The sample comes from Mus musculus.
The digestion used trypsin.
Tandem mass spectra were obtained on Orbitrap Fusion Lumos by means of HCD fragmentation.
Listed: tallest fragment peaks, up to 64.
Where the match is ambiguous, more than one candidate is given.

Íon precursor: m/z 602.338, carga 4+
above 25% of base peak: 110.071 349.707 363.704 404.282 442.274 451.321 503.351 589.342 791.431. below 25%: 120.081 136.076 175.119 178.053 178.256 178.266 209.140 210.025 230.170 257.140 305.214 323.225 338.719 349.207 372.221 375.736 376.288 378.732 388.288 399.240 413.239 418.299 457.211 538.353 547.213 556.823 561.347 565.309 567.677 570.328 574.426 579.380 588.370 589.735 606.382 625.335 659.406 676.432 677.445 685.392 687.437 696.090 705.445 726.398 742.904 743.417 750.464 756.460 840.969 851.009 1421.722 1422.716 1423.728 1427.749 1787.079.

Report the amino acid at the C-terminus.
R, that is, arginine.

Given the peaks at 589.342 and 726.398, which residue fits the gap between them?
Gap of 137.056 observed, consistent with residue mass 137.059 for histidine (H).

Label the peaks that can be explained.
y11++ 791.431, b3++ 363.704, b2 589.342, Imm-H 110.071, b1 442.274, y9++ 685.392, y4 565.309, cleaved tag 305.214, y10++ 742.904, b4++ 413.239, b3 726.398, Imm-F 120.081, y1 175.119, Imm-Y 136.076, a2 561.347, y12++ 840.969, y6++ 556.823

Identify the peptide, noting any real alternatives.
[TMTpro]-HFHVPDTGVK[TMTpro]DNIYR (prob. 99%)

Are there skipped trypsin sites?
1 in total, after K10.